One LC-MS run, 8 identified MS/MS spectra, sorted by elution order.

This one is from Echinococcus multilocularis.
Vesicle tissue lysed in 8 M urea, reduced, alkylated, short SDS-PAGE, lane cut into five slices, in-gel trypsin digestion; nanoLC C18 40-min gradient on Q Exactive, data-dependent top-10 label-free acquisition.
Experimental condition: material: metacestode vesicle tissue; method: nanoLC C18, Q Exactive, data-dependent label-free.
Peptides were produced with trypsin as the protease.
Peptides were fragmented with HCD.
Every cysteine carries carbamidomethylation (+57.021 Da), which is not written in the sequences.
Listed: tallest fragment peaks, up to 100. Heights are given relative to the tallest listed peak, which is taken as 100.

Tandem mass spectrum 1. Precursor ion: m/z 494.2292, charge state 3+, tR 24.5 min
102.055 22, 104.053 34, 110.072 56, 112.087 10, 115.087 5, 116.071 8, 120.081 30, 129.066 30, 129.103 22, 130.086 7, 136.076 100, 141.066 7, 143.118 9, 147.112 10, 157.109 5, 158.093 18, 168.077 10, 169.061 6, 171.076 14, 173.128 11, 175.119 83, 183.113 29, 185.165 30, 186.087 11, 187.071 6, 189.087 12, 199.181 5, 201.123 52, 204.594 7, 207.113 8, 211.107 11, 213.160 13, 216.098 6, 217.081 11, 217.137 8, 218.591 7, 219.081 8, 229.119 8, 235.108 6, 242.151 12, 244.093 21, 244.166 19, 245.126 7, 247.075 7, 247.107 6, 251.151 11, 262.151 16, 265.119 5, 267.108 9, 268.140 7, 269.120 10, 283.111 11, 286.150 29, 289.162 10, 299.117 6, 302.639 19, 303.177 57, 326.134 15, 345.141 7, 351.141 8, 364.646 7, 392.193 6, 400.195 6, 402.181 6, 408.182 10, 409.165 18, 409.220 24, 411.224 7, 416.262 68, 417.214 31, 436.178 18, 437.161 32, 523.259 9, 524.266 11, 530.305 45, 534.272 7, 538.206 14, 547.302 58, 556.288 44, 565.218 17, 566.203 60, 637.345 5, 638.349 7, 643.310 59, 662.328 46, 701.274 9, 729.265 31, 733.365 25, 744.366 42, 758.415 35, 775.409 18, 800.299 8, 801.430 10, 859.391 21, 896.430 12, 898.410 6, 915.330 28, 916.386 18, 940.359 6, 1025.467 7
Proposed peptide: QGMHEYADMIQR as its M+2 isotope - 90%
Molecular formula: C61H95N19O20S2
Intensity explained: 50%
Cleavages seen: 9 of 11
Residues the ladder does not order: Q1-G2, M3-H4
Interpreted peaks: 136.076 (imm Y) | 175.119 (y1) | 416.262 (y3) | 566.203 (b5-NH3) | 547.302 (y4) | 303.177 (y2) | 110.072 (imm H) | 662.328 (y5) | 104.053 (imm M) | 437.161 (b4-NH3) | 729.265 (b6-NH3) | 286.150 (y2-NH3) | 915.330 (b8-NH3) | 733.365 (y6) | 102.055 (imm E) | 436.178 (b4-H2O) | 409.165 (b7^2) | 158.093 (a2) | 565.218 (b5-H2O) | 242.151 (internal IQ) | 896.430 (y7) | 186.087 (b2) | 283.111 (b5-H2O^2) | 112.087 (imm R-NH3) | 168.077 (b2-H2O) | 267.108 (internal HE) | 800.299 (b7-NH3) | 207.113 (internal YA-CO) | 219.081 (b4-NH3^2) | 364.646 (b6-H2O^2) | 218.591 (b4-H2O^2) | 247.075 (internal DM) | 1025.467 (y8) | 299.117 (b3-H2O) | 169.061 (b2-NH3) | 187.071 (internal AD) | 235.108 (internal YA) | 157.109 (y1-H2O)

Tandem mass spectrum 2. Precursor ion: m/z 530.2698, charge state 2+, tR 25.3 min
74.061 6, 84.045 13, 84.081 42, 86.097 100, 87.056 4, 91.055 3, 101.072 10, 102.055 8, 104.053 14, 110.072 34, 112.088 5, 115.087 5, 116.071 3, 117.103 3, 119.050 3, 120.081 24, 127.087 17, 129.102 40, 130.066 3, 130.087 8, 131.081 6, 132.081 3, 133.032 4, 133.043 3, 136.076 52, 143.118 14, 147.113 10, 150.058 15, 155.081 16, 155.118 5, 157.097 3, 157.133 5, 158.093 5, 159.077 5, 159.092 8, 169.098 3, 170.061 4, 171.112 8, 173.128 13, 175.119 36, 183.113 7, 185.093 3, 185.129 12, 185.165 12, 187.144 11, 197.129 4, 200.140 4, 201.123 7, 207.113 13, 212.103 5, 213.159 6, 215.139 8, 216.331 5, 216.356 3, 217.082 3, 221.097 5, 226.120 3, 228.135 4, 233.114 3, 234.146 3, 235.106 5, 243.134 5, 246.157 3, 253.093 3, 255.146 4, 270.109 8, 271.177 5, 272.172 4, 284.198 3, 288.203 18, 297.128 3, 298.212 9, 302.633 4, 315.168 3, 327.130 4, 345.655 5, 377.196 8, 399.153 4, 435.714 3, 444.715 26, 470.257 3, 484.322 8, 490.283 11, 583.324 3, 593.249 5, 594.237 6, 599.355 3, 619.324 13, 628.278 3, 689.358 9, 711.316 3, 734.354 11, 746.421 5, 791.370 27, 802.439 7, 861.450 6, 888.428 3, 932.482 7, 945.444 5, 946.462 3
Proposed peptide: LGPGDEIMAR as its M+1 isotope - 99%
Molecular formula: C44H75N13O15S
Intensity explained: 35%
Cleavages seen: 9 of 9
Residues the ladder does not order: none
Interpreted peaks: 86.097 (imm L/I) | 175.119 (y1) | 791.370 (y7) | 444.715 (y8^2) | 104.053 (imm M) | 143.118 (a2) | 619.324 (y5) | 84.045 (imm E-H2O) | 490.283 (y4) | 734.354 (y6) | 171.112 (b2) | 377.196 (y3) | 102.055 (imm E) | 270.109 (internal PGD) | 945.444 (y9) | 212.103 (internal GPG) | 158.093 (y1-NH3) | 112.088 (imm R-NH3) | 399.153 (internal PGDE) | 327.130 (internal GPGD) | 435.714 (y8-H2O^2) | 246.157 (y2) | 888.428 (y8)

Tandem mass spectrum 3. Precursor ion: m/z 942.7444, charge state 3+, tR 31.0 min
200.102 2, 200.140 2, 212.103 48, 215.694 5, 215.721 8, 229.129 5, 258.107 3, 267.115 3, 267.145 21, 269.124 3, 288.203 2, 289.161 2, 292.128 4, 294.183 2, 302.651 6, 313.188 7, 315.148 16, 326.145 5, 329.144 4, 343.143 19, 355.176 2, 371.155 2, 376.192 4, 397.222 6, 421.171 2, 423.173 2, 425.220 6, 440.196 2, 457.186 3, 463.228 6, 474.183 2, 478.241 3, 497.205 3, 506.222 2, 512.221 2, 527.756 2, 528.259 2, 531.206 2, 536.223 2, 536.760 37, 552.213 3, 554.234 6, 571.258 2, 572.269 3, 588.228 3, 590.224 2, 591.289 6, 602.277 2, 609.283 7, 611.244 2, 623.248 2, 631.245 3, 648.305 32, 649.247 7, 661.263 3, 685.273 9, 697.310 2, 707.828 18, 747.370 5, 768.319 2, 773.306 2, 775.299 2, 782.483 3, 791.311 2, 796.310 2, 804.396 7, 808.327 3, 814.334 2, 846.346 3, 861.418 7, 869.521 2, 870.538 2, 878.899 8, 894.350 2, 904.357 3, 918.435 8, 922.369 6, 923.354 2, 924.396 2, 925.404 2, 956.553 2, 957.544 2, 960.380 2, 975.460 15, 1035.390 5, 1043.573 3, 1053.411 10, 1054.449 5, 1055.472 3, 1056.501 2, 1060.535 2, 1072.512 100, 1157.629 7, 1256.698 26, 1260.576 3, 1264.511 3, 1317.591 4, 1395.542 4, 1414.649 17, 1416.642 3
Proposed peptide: MYQEAGGAGGMPGGM[+15.9949]PGGMPGGGGVGGASSGGR as its M+1 isotope - 85%; something unlisted - 15%
Molecular formula: C112H177N37O41S4
Intensity explained: 61%
Cleavages seen: 22 of 32
Residues the ladder does not order: M1-Q3, G6-A8, P12-G14, G27-A28, G31-R33
Interpreted peaks: 1072.512 (y14) | 212.103 (internal PGG) | 536.760 (y14^2) | 648.305 (y8) | 343.143 (internal GGMP) | 707.828 (y18^2) | 1414.649 (y18) | 975.460 (y13) | 1053.411 (b11) | 918.435 (y12) | 804.396 (y10) | 861.418 (y11) | 922.369 (b10) | 591.289 (y7) | 463.228 (y5) | 326.145 (internal PGGGG) | 747.370 (y9) | 1035.390 (b11-H2O) | 1317.591 (y17) | 292.128 (internal YQ) | 329.144 (internal QEA) | 376.192 (y4) | 267.115 (a2) | 1260.576 (y16) | 258.107 (internal QE) | 269.124 (internal PGGG) | 1264.511 (b14) | 552.213 (b4) | 904.357 (b10-H2O) | 808.327 (b8) | 440.196 (internal PGGMP) | 623.248 (b5) | 528.259 (y14-H2O^2 M+1) | 791.311 (b8-NH3) | 421.171 (internal YQE) | 423.173 (b3) | 602.277 (y15^2) | 289.161 (y3) | 527.756 (y14-H2O^2)

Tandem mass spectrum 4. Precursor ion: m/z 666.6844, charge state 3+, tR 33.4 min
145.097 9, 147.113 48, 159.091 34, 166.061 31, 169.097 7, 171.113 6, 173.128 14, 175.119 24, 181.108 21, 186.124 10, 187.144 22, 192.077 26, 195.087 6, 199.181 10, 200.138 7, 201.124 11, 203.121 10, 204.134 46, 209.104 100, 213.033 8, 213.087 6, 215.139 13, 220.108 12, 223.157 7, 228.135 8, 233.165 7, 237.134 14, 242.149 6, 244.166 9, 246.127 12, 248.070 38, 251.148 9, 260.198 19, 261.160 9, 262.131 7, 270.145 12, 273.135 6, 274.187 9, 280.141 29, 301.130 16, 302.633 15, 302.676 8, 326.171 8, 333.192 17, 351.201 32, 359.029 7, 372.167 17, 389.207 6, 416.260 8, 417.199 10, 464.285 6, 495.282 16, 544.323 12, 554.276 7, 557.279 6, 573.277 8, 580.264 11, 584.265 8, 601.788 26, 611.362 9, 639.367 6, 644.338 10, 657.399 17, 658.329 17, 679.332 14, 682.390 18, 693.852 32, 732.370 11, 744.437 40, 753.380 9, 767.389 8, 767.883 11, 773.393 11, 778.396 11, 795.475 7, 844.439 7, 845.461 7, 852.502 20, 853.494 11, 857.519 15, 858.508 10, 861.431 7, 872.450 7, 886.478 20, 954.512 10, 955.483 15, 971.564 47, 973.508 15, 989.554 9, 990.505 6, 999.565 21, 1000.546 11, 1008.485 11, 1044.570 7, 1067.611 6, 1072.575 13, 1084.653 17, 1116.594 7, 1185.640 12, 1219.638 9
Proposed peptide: AHAHYVVTEHGIAFLFGK as its M+1 isotope - 99%
Molecular formula: C95H137N25O23
Intensity explained: 40%
Cleavages seen: 15 of 17
Residues the ladder does not order: A1-H2, T8-E9
Interpreted peaks: 209.104 (b2) | 147.113 (y1) | 204.134 (y2) | 351.201 (y3) | 693.852 (b13^2) | 280.141 (b3) | 601.788 (b11^2) | 181.108 (a2) | 852.502 (y8) | 682.390 (y6) | 658.329 (b12^2) | 333.192 (y3-H2O) | 372.167 (internal AHY) | 495.282 (y9^2) | 679.332 (b6) | 580.264 (b5) | 1008.485 (b9) | 778.396 (b7) | 417.199 (b4) | 186.124 (y2-H2O) | 989.554 (y9) | 1219.638 (y11) | 611.362 (y5) | 767.389 (b14^2) | 573.277 (b10^2) | 262.131 (b3-H2O) | 861.431 (b8-H2O) | 795.475 (y7) | 242.149 (internal GIA) | 389.207 (a4) | 464.285 (y4)

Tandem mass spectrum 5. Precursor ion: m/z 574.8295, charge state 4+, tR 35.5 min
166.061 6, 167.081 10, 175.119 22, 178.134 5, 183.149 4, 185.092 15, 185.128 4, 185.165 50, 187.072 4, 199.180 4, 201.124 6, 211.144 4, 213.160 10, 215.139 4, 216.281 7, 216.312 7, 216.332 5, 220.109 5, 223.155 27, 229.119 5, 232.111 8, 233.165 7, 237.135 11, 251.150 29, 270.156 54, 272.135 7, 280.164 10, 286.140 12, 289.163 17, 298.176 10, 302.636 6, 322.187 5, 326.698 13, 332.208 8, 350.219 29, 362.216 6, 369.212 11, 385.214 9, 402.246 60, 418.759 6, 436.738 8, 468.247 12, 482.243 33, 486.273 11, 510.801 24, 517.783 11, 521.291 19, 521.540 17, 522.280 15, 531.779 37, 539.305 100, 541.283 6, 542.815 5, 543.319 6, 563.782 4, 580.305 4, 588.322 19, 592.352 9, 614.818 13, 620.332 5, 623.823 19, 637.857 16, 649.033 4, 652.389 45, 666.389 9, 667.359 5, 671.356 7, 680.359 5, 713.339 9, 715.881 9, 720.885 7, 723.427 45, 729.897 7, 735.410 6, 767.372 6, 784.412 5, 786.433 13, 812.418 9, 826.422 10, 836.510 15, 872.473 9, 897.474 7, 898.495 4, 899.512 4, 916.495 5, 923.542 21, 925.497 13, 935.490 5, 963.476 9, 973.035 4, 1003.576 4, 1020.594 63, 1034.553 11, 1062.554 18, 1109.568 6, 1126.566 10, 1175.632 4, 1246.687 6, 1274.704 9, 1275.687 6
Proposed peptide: LVHIDRPLACVPSLAIHLNR as its M+2 isotope - 99%
Molecular formula: C102H172N32O26S
Intensity explained: 66%
Cleavages seen: 13 of 19
Residues the ladder does not order: L1-V2, D5-C10
Interpreted peaks: 539.305 (y4) | 1020.594 (y9) | 402.246 (y3) | 270.156 (y4^2) | 185.165 (a2) | 652.389 (y5) | 723.427 (y6) | 350.219 (b3) | 251.150 (internal HI) | 223.155 (internal HI-CO) | 510.801 (y9^2) | 175.119 (y1) | 923.542 (y8) | 588.322 (b10^2) | 521.291 (y4-H2O) | 289.163 (y2) | 637.857 (b11^2) | 522.280 (y4-NH3) | 836.510 (y7) | 185.092 (internal PS) | 326.698 (y5^2) | 786.433 (b14^2) | 369.212 (internal PSLA) | 237.135 (internal VH) | 298.176 (internal PSL) | 167.081 (internal PS-H2O) | 213.160 (b2) | 280.164 (internal PSL-H2O) | 1274.704 (b11) | 332.208 (b3-H2O) | 729.897 (b13^2) | 720.885 (b13-H2O^2) | 272.135 (y2-NH3) | 541.283 (internal PLACV) | 362.216 (y6^2) | 418.759 (y7^2) | 201.124 (internal SL) | 916.495 (y16^2) | 229.119 (internal ID) | 322.187 (internal AIH) | 667.359 (y12-NH3^2) | 1175.632 (b10) | 211.144 (internal PL) | 183.149 (internal PL-CO) | 649.033 (y17^3) | 1003.576 (b18^2) | 973.035 (y17^2) | 185.128 (internal LA)

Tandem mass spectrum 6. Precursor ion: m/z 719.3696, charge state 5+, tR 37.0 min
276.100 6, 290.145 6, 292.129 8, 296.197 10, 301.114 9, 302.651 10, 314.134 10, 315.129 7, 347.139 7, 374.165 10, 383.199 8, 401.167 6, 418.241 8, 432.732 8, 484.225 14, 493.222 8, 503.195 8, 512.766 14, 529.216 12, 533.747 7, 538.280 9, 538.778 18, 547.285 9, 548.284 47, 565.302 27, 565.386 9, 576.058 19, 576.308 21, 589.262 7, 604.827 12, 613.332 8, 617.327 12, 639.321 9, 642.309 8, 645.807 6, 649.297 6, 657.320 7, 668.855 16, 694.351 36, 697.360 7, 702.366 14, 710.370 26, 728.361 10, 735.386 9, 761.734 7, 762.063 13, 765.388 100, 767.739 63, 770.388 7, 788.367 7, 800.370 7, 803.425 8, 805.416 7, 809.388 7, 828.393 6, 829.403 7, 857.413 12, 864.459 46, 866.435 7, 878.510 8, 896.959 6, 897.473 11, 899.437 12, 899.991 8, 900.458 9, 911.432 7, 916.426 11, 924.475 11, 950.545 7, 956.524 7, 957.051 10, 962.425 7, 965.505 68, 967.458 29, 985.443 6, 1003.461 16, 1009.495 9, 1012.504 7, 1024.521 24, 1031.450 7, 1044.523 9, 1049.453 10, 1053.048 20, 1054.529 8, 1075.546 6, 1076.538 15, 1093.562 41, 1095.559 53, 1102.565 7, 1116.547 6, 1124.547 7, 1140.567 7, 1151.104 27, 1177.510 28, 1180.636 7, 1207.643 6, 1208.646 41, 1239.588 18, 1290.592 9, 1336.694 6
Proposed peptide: SSSGMAKPTDSQLPVVLRPCSDAIQTVAEFKDR as its M+2 isotope - 90%
Molecular formula: C152H252N44O52S2
Intensity explained: 53%
Cleavages seen: 15 of 32
Residues the ladder does not order: S1-K7, P8-D10, V16-I24, D32-R33
Interpreted peaks: 765.388 (y6) | 965.505 (y8) | 767.739 (y20^3) | 548.284 (y4-NH3) | 864.459 (y7) | 1093.562 (y9) | 694.351 (y5) | 1177.510 (b12) | 1151.104 (y20^2) | 565.302 (y4) | 1053.048 (y18^2) | 538.778 (y9-NH3^2) | 1076.538 (y9-NH3) | 702.366 (y18^3) | 314.134 (internal PTD) | 1049.453 (b11) | 296.197 (internal PVV) | 1044.523 (y18-NH3^2) | 301.114 (b4-H2O) | 735.386 (y19^3) | 538.280 (y9-H2O^2) | 1009.495 (b29^3) | 547.285 (y9^2) | 1290.592 (b13) | 383.199 (y6^2) | 432.732 (y7^2) | 418.241 (y3) | 642.309 (internal PTDSQL) | 503.195 (b6-H2O) | 962.425 (b10) | 589.262 (b12^2) | 347.139 (internal SGMA) | 1031.450 (b11-H2O) | 1102.565 (y19^2) | 645.807 (b13^2) | 1207.643 (y21^2) | 1075.546 (y9-H2O) | 290.145 (y2) | 649.297 (b7) | 401.167 (internal PTDS) | 276.100 (internal SGM)

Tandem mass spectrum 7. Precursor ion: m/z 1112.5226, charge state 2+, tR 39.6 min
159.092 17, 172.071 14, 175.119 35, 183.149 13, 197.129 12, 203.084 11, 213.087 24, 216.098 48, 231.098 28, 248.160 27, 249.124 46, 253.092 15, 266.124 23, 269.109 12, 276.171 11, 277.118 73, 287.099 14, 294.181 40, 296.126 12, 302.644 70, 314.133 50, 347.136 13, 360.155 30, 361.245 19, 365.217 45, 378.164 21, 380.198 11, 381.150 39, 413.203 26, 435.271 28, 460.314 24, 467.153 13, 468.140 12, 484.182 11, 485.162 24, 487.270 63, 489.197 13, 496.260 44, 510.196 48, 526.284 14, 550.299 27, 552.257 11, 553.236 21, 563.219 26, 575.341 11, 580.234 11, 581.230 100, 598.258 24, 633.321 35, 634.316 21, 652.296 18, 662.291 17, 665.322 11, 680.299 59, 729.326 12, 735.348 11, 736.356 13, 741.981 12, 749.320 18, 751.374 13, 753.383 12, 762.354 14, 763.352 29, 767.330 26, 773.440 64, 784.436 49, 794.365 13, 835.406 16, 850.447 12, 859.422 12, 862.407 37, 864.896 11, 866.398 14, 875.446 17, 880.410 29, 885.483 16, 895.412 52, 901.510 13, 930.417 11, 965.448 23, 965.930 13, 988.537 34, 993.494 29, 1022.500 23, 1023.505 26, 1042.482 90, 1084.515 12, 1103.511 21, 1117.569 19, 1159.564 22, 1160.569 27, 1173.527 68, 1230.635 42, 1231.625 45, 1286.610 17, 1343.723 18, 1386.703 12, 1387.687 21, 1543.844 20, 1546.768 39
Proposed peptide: FETETNNGVAHFLEHMAFK as its M+2 isotope - 90%; FETETNN[+0.9840]GVAHFLEHMAFK as its M+1 isotope - 5%
The 1 Da shift has two readings: isotope or deamidation.
Molecular formula: C100H144N26O30S
Intensity explained: 20%
Cleavages seen: 11 of 18
Residues the ladder does not order: F1-E2, E4-N7, G8-A10, F18-K19
Interpreted peaks (top candidate): 277.118 (b2) | 249.124 (a2) | 365.217 (y3) | 496.260 (y4) | 294.181 (y2) | 633.321 (y5) | 360.155 (b3-H2O) | 763.352 (y6 M+1) | 1160.569 (y9 M+1) | 1023.505 (y8 M+1) | 1022.500 (y8) | 1159.564 (y9) | 378.164 (b3) | 875.446 (y7) | 762.354 (y6) | 489.197 (b4-H2O) | 1386.703 (y12) | 276.171 (y2-H2O)

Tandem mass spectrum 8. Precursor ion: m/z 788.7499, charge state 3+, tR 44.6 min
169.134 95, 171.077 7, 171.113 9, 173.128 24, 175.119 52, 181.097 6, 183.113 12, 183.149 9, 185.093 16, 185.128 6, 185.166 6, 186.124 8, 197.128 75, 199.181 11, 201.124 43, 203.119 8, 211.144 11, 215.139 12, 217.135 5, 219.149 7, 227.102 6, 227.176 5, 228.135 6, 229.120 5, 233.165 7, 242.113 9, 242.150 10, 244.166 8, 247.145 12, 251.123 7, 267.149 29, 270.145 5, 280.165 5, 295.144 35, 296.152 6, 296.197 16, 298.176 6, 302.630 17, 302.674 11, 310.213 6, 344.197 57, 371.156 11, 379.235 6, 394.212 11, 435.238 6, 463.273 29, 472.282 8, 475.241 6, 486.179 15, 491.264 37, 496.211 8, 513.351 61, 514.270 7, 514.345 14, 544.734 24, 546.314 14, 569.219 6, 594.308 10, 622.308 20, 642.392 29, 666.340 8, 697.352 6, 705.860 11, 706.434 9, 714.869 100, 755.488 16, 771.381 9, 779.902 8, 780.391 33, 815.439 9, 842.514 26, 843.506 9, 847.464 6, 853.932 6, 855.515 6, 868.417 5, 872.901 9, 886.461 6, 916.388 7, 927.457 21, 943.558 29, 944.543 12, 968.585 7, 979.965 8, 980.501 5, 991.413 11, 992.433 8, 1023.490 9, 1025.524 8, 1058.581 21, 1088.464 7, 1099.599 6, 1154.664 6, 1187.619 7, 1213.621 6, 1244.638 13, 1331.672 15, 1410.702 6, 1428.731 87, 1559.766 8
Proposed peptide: LSIPVFFMPSGEDTSIEPIKR as its M+1 isotope - 99%
Molecular formula: C108H171N25O32S
Intensity explained: 74%
Cleavages seen: 16 of 20
Residues the ladder does not order: L1-S2, P4-V5, P18-K20
Interpreted peaks: 714.869 (y13^2) | 169.134 (internal PV-CO) | 1428.731 (y13) | 197.128 (internal PV) | 513.351 (y4) | 344.197 (internal PVF) | 175.119 (y1) | 201.124 (b2) | 491.264 (internal PVFF) | 295.144 (internal FF) | 780.391 (y14^2) | 642.392 (y5) | 463.273 (y8-H2O^2) | 267.149 (internal FF-CO) | 943.558 (y8) | 842.514 (y7) | 173.128 (a2) | 1058.581 (y9) | 927.457 (y16^2) | 622.308 (internal PVFFM) | 296.197 (b3-H2O) | 185.093 (internal PS) | 755.488 (y6) | 486.179 (internal PSGED) | 1331.672 (y12) | 1244.638 (y11) | 183.113 (b2-H2O) | 247.145 (internal VF) | 394.212 (internal VFF) | 371.156 (internal PSGE) | 705.860 (y13-H2O^2) | 211.144 (internal IP) | 594.308 (y10^2) | 242.113 (internal PSG) | 183.149 (internal IP-CO) | 771.381 (y14-H2O^2) | 1559.766 (y14) | 666.340 (y12^2) | 472.282 (y8^2) | 1025.524 (y18^2) | 219.149 (internal VF-CO) | 1187.619 (y10) | 853.932 (y15^2) | 227.102 (internal EP) | 298.176 (internal SIP) | 1410.702 (y13-H2O) | 310.213 (internal IPV) | 280.165 (internal SIP-H2O)